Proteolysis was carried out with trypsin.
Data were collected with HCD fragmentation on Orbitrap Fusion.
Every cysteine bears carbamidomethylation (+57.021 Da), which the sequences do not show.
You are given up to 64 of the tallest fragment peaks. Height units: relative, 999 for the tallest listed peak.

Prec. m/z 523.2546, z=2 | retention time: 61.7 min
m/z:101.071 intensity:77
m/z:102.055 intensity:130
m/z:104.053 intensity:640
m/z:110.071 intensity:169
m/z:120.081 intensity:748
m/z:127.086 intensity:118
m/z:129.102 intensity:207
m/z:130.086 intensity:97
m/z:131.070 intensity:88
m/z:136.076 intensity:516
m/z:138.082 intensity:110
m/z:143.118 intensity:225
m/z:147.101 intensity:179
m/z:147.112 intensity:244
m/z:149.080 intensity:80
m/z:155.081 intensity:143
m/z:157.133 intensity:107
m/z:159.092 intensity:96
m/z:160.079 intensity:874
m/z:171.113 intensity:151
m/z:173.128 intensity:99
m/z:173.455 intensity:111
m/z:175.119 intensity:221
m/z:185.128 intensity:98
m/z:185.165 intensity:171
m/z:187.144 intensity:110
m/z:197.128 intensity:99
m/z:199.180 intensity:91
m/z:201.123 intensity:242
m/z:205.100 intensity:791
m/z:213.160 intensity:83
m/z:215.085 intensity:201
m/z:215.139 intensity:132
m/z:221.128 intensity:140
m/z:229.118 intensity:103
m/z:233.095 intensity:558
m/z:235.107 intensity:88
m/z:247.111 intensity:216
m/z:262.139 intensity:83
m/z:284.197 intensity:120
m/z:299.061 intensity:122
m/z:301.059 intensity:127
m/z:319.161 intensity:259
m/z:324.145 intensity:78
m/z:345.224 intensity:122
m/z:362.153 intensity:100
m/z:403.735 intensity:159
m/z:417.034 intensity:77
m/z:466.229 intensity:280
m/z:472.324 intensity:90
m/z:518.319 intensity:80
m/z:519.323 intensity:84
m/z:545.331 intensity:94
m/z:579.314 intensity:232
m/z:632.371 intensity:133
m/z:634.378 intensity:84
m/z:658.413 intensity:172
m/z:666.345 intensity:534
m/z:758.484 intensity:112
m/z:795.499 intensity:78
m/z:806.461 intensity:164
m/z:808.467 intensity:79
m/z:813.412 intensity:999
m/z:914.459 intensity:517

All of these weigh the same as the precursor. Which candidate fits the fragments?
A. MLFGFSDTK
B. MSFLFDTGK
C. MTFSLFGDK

Selected: C, MTFSLFGDK. The b and y ions that match come to 2 for A, 2 for B and 9 for C.

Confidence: 0.99
Fragment annotation: 104.053 is immonium M, 120.081 is immonium F, 129.102 is y1-H2O, 130.086 is y1-NH3, 147.112 is y1, 173.128 is SL-CO internal, 201.123 is SL internal, 205.100 is a2, 215.085 is b2-H2O, 233.095 is b2, 235.107 is FS internal, 262.139 is y2, 319.161 is y3, 362.153 is b3-H2O, 466.229 is y4, 579.314 is y5, 666.345 is y6, 813.412 is y7, 914.459 is y8